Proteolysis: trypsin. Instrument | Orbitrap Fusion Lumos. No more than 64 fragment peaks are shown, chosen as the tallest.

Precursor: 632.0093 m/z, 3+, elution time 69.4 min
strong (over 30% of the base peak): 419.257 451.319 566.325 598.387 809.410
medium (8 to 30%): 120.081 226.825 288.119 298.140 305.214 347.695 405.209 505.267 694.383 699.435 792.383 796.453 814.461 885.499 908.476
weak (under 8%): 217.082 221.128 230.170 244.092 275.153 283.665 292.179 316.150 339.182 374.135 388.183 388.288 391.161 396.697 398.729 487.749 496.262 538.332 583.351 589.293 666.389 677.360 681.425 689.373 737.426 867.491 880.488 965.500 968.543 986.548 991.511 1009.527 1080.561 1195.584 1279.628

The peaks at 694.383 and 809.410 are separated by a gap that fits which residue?
Between the peaks lies a gap of 115.027, matching aspartate (D), for which the residue mass is 115.027.

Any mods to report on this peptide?
Yes, namely a TMTpro tag on the N-terminus and a TMTpro tag on K11.

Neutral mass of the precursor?
That works out to 1893.006 Da: (m/z − 1.00728) × 3.

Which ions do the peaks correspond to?
120.081 = imm(F), 217.082 = int. DT, 244.092 = int. QD, 288.119 = int. TAD, 298.140 = int. DVT-H2O, 305.214 = cleaved tag, 316.150 = int. DVT, 391.161 = int. FQD, 398.729 = y4-H2O++, 419.257 = b1, 451.319 = y1, 538.332 = a2, 566.325 = b2, 598.387 = y2, 666.389 = a3, 677.360 = b3-NH3, 681.425 = y3-H2O, 694.383 = b3, 699.435 = y3, 792.383 = b4-NH3, 796.453 = y4-H2O, 809.410 = b4, 814.461 = y4, 867.491 = y5-H2O, 880.488 = a5, 885.499 = y5, 908.476 = b5, 968.543 = y6-H2O, 986.548 = y6, 991.511 = b6-H2O, 1009.527 = b6, 1080.561 = b7, 1195.584 = b8

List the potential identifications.
[TMTpro]-NFQDVTADTFK[TMTpro] (very high, 99%)

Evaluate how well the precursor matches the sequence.
The m/z calculates to 632.0116, so the error is -3.6 ppm.